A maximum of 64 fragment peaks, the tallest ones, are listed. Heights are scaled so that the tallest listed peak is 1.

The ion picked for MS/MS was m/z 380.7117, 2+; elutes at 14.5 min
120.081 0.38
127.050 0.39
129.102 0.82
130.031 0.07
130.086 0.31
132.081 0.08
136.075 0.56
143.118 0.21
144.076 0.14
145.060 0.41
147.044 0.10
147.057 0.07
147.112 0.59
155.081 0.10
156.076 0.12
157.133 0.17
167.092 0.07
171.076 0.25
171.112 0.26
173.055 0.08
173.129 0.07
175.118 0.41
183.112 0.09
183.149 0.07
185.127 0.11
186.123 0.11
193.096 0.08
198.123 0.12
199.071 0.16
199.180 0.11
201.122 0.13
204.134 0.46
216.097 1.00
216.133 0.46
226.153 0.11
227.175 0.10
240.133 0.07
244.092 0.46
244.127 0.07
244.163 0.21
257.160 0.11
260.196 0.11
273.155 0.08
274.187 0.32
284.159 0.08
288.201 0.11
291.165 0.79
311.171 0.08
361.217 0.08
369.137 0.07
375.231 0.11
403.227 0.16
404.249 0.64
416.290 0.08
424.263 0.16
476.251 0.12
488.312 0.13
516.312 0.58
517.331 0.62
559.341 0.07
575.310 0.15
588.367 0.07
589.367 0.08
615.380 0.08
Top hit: [Carbamidomethyl]-DAILSGK (confidence 80%) or D[Carbamidomethyl]AILSGK (confidence 10%)
Neutral mass: 759.409 Da
Assigned peaks under the best match: a2 at 216.097, y1-18 at 129.102, y3 at 291.165, y4 at 404.249, y5 at 517.331, y1 at 147.112, y2 at 204.134, b2 at 244.092, a1 at 145.060, y1-17 at 130.086, y2-18 at 186.123, y3-18 at 273.155, b1 at 173.055, y6 at 588.367

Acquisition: The sample was obtained from Arabidopsis thaliana. Experimental condition: material: anthers; time: flower stage 12-15; extract: immunoprecipitate. Enzyme used for proteolysis: trypsin. Acquisition details: instrument LTQ, fragmentation HCD.